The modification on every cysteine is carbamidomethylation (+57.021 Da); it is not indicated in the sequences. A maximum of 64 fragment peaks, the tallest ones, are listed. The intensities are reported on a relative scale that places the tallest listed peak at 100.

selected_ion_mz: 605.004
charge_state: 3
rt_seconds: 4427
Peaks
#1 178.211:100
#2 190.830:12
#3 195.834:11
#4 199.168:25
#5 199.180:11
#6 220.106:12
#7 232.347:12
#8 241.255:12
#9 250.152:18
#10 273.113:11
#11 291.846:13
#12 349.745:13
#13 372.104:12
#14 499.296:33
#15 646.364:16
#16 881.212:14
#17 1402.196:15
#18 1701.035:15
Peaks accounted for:
y5: 499.296
y5^2: 250.152
y6 +F: 646.364
a2: 199.180
Sequence: LIPWSDVVGLSFPVGAR
Assignment confidence: possible
Measured neutral mass: 1811.990 Da

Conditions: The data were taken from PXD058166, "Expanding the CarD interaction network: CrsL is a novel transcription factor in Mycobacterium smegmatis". The analysed material came from Mycolicibacterium smegmatis. The sample: material: cells; genotype: CarD-FLAG; treatment: anhydrotetracycline induction; dose: 1 ng/mL anhydrotetracycline; time: stationary phase (24 h); medium: Middlebrook 7H9 with 0.2% glycerol and 0.05% Tween 80; extract: anti-FLAG immunoprecipitation eluate. The proteins were cleaved with trypsin. MS2 spectra: HCD, acquired on Orbitrap Fusion Lumos.